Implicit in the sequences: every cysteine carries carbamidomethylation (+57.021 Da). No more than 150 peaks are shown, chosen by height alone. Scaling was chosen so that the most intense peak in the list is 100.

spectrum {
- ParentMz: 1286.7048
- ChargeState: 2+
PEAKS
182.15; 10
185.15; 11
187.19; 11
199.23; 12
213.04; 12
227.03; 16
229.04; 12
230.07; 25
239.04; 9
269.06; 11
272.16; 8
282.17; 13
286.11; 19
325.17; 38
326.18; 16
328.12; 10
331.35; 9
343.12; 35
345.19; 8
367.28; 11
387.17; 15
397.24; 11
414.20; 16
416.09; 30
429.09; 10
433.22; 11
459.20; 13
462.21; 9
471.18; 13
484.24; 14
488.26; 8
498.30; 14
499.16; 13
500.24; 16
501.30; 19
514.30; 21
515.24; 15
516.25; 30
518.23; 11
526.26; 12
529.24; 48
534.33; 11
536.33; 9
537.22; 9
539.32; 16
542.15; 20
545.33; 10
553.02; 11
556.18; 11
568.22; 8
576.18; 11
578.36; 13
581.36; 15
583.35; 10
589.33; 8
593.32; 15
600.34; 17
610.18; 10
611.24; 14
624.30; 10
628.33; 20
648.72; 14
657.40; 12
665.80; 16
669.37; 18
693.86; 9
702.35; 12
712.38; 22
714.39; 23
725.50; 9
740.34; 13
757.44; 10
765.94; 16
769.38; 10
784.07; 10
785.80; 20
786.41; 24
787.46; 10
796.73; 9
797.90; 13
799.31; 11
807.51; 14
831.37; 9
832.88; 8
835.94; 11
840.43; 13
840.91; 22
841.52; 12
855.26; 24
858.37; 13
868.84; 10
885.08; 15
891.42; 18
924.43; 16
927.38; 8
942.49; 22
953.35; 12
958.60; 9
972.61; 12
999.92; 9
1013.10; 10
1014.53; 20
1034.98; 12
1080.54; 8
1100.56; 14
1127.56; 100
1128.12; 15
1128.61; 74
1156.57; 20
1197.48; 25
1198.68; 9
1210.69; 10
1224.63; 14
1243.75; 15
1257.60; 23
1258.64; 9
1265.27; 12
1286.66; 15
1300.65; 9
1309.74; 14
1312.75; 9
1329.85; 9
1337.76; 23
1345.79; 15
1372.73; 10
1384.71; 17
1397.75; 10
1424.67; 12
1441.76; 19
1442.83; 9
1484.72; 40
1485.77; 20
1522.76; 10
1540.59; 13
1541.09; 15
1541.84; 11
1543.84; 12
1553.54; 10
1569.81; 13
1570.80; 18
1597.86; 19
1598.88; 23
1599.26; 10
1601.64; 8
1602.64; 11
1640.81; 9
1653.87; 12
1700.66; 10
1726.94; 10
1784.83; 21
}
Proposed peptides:
1) ITQWVETLRPIFLGEESSVLLAA: probable, 90%
Precursor error: +0.1 ppm; Matched intensity: 21%; Protein: Flavodoxin (Tery_2559, Q111R5); Protein positions: 160-182; Protein's organism: Trichodesmium erythraeum; Neutral mass: 2571.395 Da; Order taken from the database: I1-Q3, L8-R9, G14-V19, L20-A23
Peak identities: 387.17 [y4+], 343.12 [b3+], 529.24 [b4+], 628.33 [b5+], 757.44 [b6+], 858.37 [b7+], 1127.56 [b9+], 1224.63 [b10+], 1337.76 [b11+], 1484.72 [b12+], 1597.86 [b13+], 325.17 [b3-H2O+], 611.24 [b5-NH3+], 740.34 [b6-NH3+], 840.43 [b7-H2O+], 187.19 [a2+], 600.34 [a5+], 1485.77 [b12+ isotope], 1598.88 [b13+ isotope]

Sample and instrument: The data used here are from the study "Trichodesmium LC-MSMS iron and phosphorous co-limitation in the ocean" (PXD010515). Source organism: Trichodesmium erythraeum IMS101. Experimental condition: strain: IMS101. The proteins were cleaved with trypsin. Instrument = Orbitrap Fusion. Expect fragment mass errors of up to 0.5 m/z.